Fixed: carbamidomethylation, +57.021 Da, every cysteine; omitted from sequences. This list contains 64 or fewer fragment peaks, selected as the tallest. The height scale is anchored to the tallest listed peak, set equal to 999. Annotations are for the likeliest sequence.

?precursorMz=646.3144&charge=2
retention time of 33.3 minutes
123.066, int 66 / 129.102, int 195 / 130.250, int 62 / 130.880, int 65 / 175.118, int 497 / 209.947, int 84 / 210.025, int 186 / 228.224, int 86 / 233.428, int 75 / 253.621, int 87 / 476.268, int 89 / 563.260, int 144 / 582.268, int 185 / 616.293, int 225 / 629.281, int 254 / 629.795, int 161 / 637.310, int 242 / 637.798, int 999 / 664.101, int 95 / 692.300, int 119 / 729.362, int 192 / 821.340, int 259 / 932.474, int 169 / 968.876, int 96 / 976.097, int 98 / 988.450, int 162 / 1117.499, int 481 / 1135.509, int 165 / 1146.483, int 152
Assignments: 175.118 y1 +R, 563.260 y4 +QME, 692.300 y5 +E, 821.340 y6 +E, 582.268 y8 2+ +WR, 729.362 b5, 988.450 b7 +QM, 1117.499 b8 +E, 1146.483 y8-NH3, 637.310 p-H2O 2+, 637.798 p-NH3 2+
Plausible peptides:
- KWREEQMER | 99%
Mods: none; Chemical formula: C54H86N18O17S; Theoretical neutral mass: 1290.6139 Da; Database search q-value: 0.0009; Source protein: Clathrin light chain A (CLTA, P09496); Position in protein: 112-120; Organism: Homo sapiens

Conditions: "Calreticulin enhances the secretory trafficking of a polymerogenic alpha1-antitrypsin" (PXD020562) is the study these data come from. The sample material stems from Homo sapiens. Peptides were generated by digestion with trypsin. Precursor fragmentation: HCD.